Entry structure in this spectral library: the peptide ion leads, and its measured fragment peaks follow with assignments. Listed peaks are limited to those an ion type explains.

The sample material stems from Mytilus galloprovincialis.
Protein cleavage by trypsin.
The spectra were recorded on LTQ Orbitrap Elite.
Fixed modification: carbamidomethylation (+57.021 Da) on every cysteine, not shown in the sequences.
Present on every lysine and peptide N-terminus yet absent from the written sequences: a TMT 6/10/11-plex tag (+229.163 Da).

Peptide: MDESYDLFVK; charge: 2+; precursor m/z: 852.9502
120.081 | 31 "imm(F)"
136.075 | 32 "imm(Y)"
230.170 | 100 "intact tag"
376.275 | 37 "y1"
475.346 | 14 "y2"
476.238 | 12 "b2"
605.280 | 10 "b3"
622.410 | 15 "y3"
692.309 | 16 "b4"
735.492 | 18 "y4"
850.524 | 11 "y5"
970.402 | 78 "b6"
1083.483 | 21 "b7"
Estimated probability: 0.99

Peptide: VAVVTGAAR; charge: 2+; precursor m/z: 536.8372
112.087 | 3 "imm(R-NH3)"
158.092 | 12 "y1-NH3"
175.119 | 33 "y1"
230.114 | 7 "TGA internal"
230.170 | 100 "intact tag"
246.156 | 4 "y2"
270.182 | 4 "AVV internal"
301.243 | 17 "a1"
329.239 | 13 "b1"
357.188 | 4 "y4-NH3"
374.214 | 5 "y4"
400.276 | 26 "b2"
457.251 | 11 "y5-H2O"
458.236 | 5 "y5-NH3"
471.350 | 4 "a3"
475.262 | 6 "y5"
499.344 | 39 "b3"
574.330 | 8 "y6"
598.412 | 21 "b4"
673.397 | 9 "y7"
744.435 | 31 "y8"
756.480 | 16 "b6"
827.521 | 3 "b7"
898.552 | 4 "b8"
Estimated probability: 0.99

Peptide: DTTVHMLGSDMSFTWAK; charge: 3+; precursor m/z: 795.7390
104.053 | 5 "imm(M)"
110.071 | 70 "imm(H)"
120.081 | 8 "imm(F)"
159.092 | 7 "imm(W)"
230.170 | 31 "intact tag"
345.199 | 5 "b1"
376.276 | 20 "y1"
392.214 | 10 "b5²⁺"
446.245 | 4 "b2"
447.312 | 24 "y2"
519.301 | 4 "a3"
529.281 | 5 "b3-H2O"
547.293 | 43 "b3"
618.368 | 14 "a4"
628.350 | 8 "b4-H2O"
633.394 | 13 "y3"
643.814 | 6 "b10²⁺"
646.361 | 100 "b4"
727.372 | 5 "y11-H2O²⁺"
783.421 | 14 "b5"
Estimated probability: 0.99

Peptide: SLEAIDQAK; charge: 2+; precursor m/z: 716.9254
230.170 | 100 "intact tag"
289.207 | 16 "a1"
314.171 | 2 "LEA internal"
317.202 | 39 "b1"
376.275 | 26 "y1"
402.291 | 11 "a2"
429.301 | 2 "y2-H2O"
430.285 | 14 "b2"
447.312 | 16 "y2"
531.334 | 13 "a3"
558.346 | 7 "y3-NH3"
559.328 | 49 "b3"
575.370 | 27 "y3"
602.370 | 10 "a4"
630.366 | 42 "b4"
690.399 | 17 "y4"
743.450 | 8 "b5"
803.482 | 10 "y5"
858.476 | 36 "b6"
874.518 | 9 "y6"
986.533 | 9 "b7"
1432.836 | 19 "prec"
Estimated probability: 0.99